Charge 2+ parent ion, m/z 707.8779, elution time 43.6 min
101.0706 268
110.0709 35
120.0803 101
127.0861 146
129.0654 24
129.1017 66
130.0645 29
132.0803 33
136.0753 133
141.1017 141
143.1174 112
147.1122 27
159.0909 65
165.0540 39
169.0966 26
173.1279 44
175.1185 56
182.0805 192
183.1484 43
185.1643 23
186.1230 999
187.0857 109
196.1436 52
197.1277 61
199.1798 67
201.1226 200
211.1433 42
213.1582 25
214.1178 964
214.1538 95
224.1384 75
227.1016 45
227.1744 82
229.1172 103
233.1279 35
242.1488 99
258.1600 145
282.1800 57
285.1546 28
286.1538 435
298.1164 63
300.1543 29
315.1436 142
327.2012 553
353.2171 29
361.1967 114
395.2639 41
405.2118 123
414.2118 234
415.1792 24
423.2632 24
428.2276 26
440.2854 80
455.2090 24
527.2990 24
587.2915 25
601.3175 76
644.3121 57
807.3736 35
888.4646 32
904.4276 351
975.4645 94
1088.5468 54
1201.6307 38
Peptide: (cam)-GVILAPYGPEWR
Confidence: medium
Alternatives: none close
Interpreted peaks: 175.12 = y(1) | 361.20 = y(2) | 587.29 = y(4) | 644.31 = y(5) | 807.37 = y(6) | 904.43 = y(7) | 975.46 = y(8) | 1088.55 = y(9) | 1201.63 = y(10) | 601.32 = y(10)++ | 214.12 = b(2) | 327.20 = b(3) | 440.29 = b(4) | 186.12 = a(2) | 141.10 = int. AP-CO | 169.10 = int. AP | 185.16 = int. VI-CO | 199.18 = int. IL-CO | 213.16 = int. VI | 227.10 = int. PE | 227.17 = int. IL | 282.18 = int. LAP | 395.26 = int. ILAP | 136.08 = Imm-Y | 159.09 = Imm-W

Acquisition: Protease used: trypsin. The fragments were produced by HCD.